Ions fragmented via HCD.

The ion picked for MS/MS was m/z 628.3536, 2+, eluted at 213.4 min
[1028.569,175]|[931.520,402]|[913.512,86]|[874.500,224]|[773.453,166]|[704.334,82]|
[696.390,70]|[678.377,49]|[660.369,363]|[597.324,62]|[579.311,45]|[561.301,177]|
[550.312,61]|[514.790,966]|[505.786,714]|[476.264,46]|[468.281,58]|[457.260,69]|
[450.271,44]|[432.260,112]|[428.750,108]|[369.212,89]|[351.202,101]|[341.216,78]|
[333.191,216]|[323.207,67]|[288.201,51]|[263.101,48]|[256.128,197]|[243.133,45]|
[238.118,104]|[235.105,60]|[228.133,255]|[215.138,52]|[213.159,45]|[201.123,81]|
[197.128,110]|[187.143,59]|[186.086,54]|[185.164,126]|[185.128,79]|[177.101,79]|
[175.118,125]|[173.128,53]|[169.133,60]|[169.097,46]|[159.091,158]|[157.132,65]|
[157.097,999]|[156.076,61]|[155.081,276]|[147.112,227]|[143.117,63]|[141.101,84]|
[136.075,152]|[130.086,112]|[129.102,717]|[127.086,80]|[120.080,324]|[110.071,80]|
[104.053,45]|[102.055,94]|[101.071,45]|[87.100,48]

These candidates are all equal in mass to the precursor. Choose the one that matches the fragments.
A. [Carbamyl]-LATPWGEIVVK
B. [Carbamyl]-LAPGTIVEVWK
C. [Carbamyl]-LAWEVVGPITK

[Carbamyl]-LAPGTIVEVWK, candidate B. The matched b and y ions number 6 for A, 13 for B and 6 for C.

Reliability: 99%
Assignments:
102.055  immonium E
127.086  int. PG-CO
129.102  a1
130.086  y1-NH3
141.101  int. AP-CO
147.112  y1
155.081  int. PG
157.097  b1
159.091  immonium W
169.097  int. AP
185.164  int. IV-CO
187.143  int. TI-CO
197.128  int. TI-H2O
213.159  int. IV
215.138  int. TI
228.133  b2
238.118  int. PGT-H2O
256.128  int. PGT
333.191  y2
369.212  int. PGTI
428.750  y7-H2O++
432.260  y3
457.260  y8-H2O++
468.281  int. PGTIV
505.786  y9-H2O++
514.790  y9++
550.312  y10++
561.301  y4
597.324  int. PGTIVE
660.369  y5
773.453  y6
874.500  y7
913.512  y8-H2O
931.520  y8
1028.569  y9